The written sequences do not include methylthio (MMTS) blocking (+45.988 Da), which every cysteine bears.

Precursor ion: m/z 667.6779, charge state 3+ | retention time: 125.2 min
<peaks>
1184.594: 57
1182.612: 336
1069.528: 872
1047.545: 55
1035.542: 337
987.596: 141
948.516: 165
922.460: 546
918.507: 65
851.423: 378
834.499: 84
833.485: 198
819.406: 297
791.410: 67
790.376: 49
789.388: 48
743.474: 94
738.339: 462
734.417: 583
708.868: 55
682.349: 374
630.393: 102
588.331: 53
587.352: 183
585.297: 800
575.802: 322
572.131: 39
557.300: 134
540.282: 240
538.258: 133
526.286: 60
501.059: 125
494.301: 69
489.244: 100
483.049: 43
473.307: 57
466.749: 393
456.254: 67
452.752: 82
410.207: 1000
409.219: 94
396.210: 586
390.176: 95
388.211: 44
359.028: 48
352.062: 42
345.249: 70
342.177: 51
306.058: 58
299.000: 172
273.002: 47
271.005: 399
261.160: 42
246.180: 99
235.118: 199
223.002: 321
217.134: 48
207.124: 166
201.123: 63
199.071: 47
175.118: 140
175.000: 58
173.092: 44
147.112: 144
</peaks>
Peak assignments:
175.118: y1
409.219: y3
538.258: y4
738.339: y6
851.423: y7
922.460: y8
1069.528: y9
1182.612: y10
708.868: y12++
456.254: b4
585.297: b5
682.349: b6
819.406: b7
410.207: b7++
466.749: b8++
540.282: b9++
575.802: b10++
557.300: a5
791.410: a7
207.124: internal PH-CO
235.118: internal PH
261.160: internal LF
Leading candidate: RGELEPHLFAIAEEAYR (secure, 99%)
Mods: none; Precursor mass error: +0.1 ppm; Matched intensity: 58%; Cleavages seen: 11 of 16; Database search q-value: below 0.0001

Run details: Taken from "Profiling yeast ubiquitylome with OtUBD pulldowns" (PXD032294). The origin of the sample is Saccharomyces cerevisiae. Experimental condition: material: whole cell lysate, affinity pulldown eluate; medium: YPD; time: mid-exponential phase. Proteins were subjected to digestion with trypsin. Mass spectrometer: Q Exactive.